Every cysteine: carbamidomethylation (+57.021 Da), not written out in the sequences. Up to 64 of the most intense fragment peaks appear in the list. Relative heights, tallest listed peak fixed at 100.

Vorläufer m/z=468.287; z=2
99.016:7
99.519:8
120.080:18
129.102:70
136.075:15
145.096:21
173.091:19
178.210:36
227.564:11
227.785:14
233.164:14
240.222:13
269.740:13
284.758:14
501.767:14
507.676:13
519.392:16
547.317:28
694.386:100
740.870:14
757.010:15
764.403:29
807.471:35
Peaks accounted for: 694.39 = y6 | 807.47 = y7 | 547.32 = b5 | 120.08 = imm. F
Match: KLFSALTR (0.90)
Mods: none
Monoisotopic mass: 934.5600 Da
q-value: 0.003
Source protein: Alpha/beta hydrolase family protein (MSMEI_1530, I7FGM4)
Protein's organism: Mycolicibacterium smegmatis
Measured neutral mass: 934.559 Da

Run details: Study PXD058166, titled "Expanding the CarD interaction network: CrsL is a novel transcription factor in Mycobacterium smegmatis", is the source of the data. Species sampled: Mycolicibacterium smegmatis. Sample conditions: material: cells; genotype: wild type (untagged); time: stationary phase (24 h); medium: Middlebrook 7H9 with 0.2% glycerol and 0.05% Tween 80; extract: anti-FLAG immunoprecipitation eluate. Peptides were generated by digestion with trypsin. The fragmentation method was HCD, and the measurements were made on Orbitrap Fusion Lumos.